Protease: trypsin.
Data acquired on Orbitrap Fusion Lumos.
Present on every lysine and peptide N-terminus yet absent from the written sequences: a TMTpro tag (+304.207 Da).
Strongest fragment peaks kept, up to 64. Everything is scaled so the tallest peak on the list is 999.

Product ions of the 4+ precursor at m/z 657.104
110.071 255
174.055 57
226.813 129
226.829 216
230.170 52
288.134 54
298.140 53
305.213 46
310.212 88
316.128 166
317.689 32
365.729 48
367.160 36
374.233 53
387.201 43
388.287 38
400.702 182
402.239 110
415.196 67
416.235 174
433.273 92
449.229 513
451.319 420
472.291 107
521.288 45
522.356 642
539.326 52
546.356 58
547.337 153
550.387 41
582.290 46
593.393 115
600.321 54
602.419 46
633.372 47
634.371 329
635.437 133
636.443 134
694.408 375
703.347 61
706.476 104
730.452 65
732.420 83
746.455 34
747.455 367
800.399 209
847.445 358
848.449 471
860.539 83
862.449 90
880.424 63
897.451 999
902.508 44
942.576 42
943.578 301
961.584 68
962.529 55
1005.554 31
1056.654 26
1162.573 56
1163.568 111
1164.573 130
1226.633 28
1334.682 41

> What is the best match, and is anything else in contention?
LEFHAPAESIYGFEHAAK
Posterior probability: 0.99
Lower-ranked matches: none

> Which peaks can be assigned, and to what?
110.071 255 imm(H)
174.055 57 ?
226.813 129 ?
226.829 216 ?
230.170 52 ?
288.134 54 ?
298.140 53 internal-PAE
305.213 46 intact tag
310.212 88 ?
316.128 166 ?
317.689 32 ?
365.729 48 y4 2+
367.160 36 ?
374.233 53 ?
387.201 43 ?
388.287 38 ?
400.702 182 ?
402.239 110 ?
415.196 67 ?
416.235 174 b4 2+
433.273 92 ?
449.229 513 ?
451.319 420 y1
472.291 107 ?
521.288 45 ?
522.356 642 y2
539.326 52 ?
546.356 58 ?
547.337 153 b2
550.387 41 ?
582.290 46 ?
593.393 115 y3
600.321 54 b8 2+
602.419 46 ?
633.372 47 ?
634.371 329 ?
635.437 133 ?
636.443 134 ?
694.408 375 b3
703.347 61 ?
706.476 104 ?
730.452 65 y4
732.420 83 ?
746.455 34 ?
747.455 367 ?
800.399 209 ?
847.445 358 ?
848.449 471 ?
860.539 83 ?
862.449 90 y13 2+
880.424 63 ?
897.451 999 ?
902.508 44 b5
942.576 42 ?
943.578 301 ?
961.584 68 ?
962.529 55 ?
1005.554 31 ?
1056.654 26 ?
1162.573 56 ?
1163.568 111 ?
1164.573 130 ?
1226.633 28 ?
1334.682 41 ?
Looks chimeric with: ESILLTIPPGSQAGQR, charge 3, m/z 657.71; its peaks: 521.29 (b2); 634.37 (b3); 703.35 (y7); 747.46 (b4); 800.40 (y8); 860.54 (b5); 897.45 (y9); 961.58 (b6)